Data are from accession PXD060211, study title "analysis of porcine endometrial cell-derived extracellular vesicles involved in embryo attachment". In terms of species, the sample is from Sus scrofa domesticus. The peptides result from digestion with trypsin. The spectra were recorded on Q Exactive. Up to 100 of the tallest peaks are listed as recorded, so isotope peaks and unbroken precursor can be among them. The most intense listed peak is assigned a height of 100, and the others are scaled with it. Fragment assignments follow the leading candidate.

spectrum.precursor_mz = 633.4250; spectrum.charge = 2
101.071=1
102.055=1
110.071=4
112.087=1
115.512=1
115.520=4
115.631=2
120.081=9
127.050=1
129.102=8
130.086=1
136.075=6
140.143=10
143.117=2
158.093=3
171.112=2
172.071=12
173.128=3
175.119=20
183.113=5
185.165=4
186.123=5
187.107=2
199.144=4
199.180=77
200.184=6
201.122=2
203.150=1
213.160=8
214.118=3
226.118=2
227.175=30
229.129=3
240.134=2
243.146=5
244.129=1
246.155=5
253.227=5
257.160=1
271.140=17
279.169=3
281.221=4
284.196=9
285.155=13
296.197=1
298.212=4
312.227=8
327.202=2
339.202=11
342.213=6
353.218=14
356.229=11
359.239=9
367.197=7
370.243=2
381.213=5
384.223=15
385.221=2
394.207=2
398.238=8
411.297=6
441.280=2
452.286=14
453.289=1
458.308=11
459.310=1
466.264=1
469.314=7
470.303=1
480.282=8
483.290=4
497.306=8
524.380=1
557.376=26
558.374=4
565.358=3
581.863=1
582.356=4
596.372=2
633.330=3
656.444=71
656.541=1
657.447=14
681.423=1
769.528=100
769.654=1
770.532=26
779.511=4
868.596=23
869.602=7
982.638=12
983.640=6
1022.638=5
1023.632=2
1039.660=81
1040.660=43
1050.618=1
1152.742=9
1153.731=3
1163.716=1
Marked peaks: 769.528 (y7), 1039.660 (y10), 199.180 (a2), 656.444 (y6), 1040.660 (y10 iso1), 227.175 (b2), 557.376 (y5), 770.532 (y7 iso1), 868.596 (y8), 175.119 (y1), 271.140 (int. GNV), 384.223 (int. LGNV), 657.447 (y6 iso1), 285.155 (int. LGN), 172.071 (int. GN), 982.638 (y9), 458.308 (y4), 359.239 (y3), 284.196 (b3), 1152.742 (y11), 398.238 (b4), 480.282 (b5-NH3), 497.306 (b5), 312.227 (int. VLV), 213.160 (int. VL), 469.314 (a5), 869.602 (y8 iso1), 983.640 (y9 iso1), 411.297 (int. VLVV), 200.184 (a2 iso1), 342.213 (y3-NH3), 246.155 (y2), 1022.638 (y10-NH3), 381.213 (b4-NH3), 186.123 (int. NV-CO), 558.374 (y5 iso1), 298.212 (int. VVV), 199.144 (int. VV), 185.165 (int. VL-CO), 214.118 (int. NV), 229.129 (y2-NH3), 158.093 (y1-NH3), 327.202 (int. NVL), 171.112 (int. LG), 370.243 (a4), 143.117 (int. LG-CO), 441.280 (y4-NH3), 459.310 (y4 iso1), 112.087 (imm(R-NH3))
Interpretation: LLGNVLVVVLAR
Confidence: tentative, 45%
Could also be: LLGNVIVVVLAR [tentative, 45%]
Measured neutral mass: 1264.835 Da